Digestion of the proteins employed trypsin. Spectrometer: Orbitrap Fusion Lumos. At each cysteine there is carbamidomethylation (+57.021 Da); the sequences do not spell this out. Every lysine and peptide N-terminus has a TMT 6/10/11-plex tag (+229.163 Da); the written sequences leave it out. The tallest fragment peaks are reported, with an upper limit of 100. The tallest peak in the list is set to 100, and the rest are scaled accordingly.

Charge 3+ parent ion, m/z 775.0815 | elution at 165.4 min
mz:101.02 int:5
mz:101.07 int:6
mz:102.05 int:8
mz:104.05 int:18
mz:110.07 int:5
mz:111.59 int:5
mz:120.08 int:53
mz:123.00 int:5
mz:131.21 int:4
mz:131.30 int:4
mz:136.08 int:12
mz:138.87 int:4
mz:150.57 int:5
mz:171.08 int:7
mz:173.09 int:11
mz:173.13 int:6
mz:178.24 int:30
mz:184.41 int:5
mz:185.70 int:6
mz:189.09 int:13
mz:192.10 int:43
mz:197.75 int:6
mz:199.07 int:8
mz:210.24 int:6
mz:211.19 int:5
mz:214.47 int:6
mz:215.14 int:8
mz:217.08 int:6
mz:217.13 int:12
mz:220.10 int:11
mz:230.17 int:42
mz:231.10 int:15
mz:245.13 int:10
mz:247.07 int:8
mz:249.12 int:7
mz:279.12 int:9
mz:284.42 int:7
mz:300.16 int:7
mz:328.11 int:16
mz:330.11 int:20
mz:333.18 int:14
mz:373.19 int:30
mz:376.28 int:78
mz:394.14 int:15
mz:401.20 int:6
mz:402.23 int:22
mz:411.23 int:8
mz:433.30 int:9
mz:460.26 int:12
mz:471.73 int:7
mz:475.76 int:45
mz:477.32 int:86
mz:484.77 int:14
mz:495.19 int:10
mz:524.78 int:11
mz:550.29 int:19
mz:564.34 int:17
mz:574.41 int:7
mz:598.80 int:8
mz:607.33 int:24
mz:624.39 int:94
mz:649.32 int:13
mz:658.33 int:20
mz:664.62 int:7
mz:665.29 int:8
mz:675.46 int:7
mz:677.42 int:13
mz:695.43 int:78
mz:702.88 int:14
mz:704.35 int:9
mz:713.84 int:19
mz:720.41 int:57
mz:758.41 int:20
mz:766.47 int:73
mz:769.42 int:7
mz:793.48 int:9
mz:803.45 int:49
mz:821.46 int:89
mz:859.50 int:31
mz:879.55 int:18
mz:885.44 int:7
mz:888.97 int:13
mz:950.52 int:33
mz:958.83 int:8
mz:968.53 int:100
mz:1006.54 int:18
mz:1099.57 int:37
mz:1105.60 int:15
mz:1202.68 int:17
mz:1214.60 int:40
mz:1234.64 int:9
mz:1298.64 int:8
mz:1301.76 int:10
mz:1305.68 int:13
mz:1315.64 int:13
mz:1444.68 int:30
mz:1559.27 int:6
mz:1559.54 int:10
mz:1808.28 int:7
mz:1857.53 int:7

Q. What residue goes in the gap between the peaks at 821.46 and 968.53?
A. Observed 147.07, residue mass 147.07, matched to phenylalanine (F).

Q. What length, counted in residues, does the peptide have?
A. 16 residues in total.

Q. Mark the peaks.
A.
376.28  y1 +K
477.32  y2 +T
624.39  y3 +F
695.43  y4 +A
766.47  y5 +A
879.55  y6 +L
460.26  b2 +TE
607.33  b3 +F
720.41  b4 +L
821.46  b5 +T
968.53  b6 +F
1099.57  b7 +M
1214.60  b8 +N(deam)
1315.64  b9 +T
1444.68  b10 +E
677.42  y4-H2O
803.45  b5-H2O
950.52  b6-H2O
189.09  internal N(deam)T-CO
199.07  internal N(deam)T-H2O
215.14  internal LT
217.08  internal N(deam)T
231.10  internal TE
247.07  internal MN(deam)
249.12  internal TF
279.12  internal FM
394.14  internal FMN(deam)
495.19  internal TFMN(deam)
102.05  Imm-E
104.05  Imm-M
120.08  Imm-F
230.17  intact tag

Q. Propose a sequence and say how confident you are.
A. {"TEFLTFMN(deam)TELAAFTK": "99%"}

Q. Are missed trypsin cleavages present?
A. No site was missed.